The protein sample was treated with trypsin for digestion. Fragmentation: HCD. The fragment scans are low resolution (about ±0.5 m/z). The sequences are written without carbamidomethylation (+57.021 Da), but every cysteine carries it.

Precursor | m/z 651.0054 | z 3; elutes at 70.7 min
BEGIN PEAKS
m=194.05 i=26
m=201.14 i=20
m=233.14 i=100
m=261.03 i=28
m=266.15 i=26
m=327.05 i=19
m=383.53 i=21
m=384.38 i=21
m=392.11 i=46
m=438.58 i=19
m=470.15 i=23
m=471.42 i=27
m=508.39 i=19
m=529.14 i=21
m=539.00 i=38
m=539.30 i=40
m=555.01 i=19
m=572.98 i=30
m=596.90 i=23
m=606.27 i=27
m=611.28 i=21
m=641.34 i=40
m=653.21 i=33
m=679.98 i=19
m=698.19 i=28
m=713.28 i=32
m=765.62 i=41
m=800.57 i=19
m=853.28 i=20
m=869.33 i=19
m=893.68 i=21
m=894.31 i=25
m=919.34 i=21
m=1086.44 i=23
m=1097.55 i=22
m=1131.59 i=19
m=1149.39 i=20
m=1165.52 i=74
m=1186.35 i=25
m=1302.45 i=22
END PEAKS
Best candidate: LFFIQHGNTGAILFCGR
Estimated probability: 0.99
Could also be: -
Chemical formula: C90H135N25O22S | Error: +0.5 ppm | Bond coverage: 8 of 16 | Termini: one end was not made by the enzyme
Interpreted peaks: 392.11 is y3, 539.30 is y4, 765.62 is y6, 555.01 is y10^2, 1165.52 is y11, 1302.45 is y12, 919.34 is y16^2, 261.03 is b2, 1186.35 is b11, 470.15 is b8-H2O^2, 1097.55 is b10-H2O, 641.34 is b12-H2O^2, 233.14 is a2